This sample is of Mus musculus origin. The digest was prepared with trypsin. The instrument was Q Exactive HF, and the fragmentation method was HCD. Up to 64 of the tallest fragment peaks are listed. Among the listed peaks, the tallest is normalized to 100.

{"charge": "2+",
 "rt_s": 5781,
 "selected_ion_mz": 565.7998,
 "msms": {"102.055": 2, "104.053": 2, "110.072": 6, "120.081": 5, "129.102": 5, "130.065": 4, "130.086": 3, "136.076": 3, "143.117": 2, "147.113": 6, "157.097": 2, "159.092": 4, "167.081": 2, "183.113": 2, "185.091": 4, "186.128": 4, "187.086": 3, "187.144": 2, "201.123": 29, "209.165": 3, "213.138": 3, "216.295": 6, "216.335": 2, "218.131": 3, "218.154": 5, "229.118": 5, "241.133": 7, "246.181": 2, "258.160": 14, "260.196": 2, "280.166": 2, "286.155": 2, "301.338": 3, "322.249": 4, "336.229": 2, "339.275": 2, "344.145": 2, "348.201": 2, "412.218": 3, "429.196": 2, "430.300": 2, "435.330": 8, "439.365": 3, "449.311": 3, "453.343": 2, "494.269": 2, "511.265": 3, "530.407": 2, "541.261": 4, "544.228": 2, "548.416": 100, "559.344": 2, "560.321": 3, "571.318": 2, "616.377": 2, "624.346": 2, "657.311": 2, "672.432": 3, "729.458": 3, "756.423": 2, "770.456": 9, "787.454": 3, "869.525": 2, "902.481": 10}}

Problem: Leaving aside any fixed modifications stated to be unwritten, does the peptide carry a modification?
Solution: No modifications to list.

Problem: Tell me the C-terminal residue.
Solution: K = lysine.

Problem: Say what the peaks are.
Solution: 147.11 [y1 +K] | 246.18 [y2 +V] | 430.30 [y4 +AL] | 559.34 [y5 +E] | 672.43 [y6 +L] | 787.45 [y7 +D] | 902.48 [y8 +D] | 229.12 [b2 +DL] | 344.15 [b3 +D] | 129.10 [y1-18] | 130.09 [y1-17] | 201.12 [a2] | 102.06 [Imm-E]

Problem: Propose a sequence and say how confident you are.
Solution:
1. DLDDLEALVK: 99%

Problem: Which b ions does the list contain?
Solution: b2 and b3.

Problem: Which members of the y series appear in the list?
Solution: y1, y2, y4, y5, y6, y7 and y8.

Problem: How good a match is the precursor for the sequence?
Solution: Calculation gives m/z 565.8006, hence an error of -1.4 ppm.